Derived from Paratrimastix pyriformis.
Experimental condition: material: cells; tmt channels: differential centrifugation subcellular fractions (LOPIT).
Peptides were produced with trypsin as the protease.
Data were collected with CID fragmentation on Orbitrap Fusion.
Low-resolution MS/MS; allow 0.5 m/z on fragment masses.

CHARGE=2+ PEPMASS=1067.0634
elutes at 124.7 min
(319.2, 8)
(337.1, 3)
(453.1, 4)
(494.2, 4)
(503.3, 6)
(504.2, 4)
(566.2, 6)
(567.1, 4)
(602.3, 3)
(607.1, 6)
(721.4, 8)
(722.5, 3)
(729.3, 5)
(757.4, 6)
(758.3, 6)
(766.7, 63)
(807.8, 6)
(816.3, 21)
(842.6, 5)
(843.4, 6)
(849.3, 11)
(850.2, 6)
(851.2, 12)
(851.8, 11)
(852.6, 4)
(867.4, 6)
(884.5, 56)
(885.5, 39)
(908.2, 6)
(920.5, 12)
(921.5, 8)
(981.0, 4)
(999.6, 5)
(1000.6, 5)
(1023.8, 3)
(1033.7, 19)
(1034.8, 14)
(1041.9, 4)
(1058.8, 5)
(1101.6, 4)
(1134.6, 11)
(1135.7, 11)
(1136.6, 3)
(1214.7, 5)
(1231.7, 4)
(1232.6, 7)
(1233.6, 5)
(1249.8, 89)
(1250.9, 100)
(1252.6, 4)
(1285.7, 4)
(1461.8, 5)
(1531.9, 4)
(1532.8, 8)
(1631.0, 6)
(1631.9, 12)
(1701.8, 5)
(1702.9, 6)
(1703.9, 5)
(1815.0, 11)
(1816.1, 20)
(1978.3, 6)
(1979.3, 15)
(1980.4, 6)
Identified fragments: 319.2 is y2, 503.3 is y4, 602.3 is y5, 884.5 is y8, 999.6 is y9, 494.2 is b2, 721.4 is b4, 849.3 is b5, 920.5 is b6, 1033.7 is b7, 1134.6 is b8, 1249.8 is b9, 1531.9 is b12, 1701.8 is b14, 1815.0 is b15, 867.4 is y8-NH3, 1231.7 is b9-H2O, 1232.6 is b9-NH3, 722.5 is b4 isotope, 850.2 is b5 isotope, 885.5 is y8 isotope, 921.5 is b6 isotope, 1034.8 is b7 isotope, 1233.6 is b9-NH3 isotope, 1702.9 is b14 isotope
Leading candidate: (+229.16)-TYLNQALTDPNAVALYH (prob. 99%)
Monoisotopic mass: 2132.1105 Da | Precursor error: +0.8 ppm | Taxon: Paratrimastix pyriformis | Peptide ends: one end was not made by the enzyme | Residues the ladder does not order: T1-Y2, L3-N4, P10-A12, Y16-H17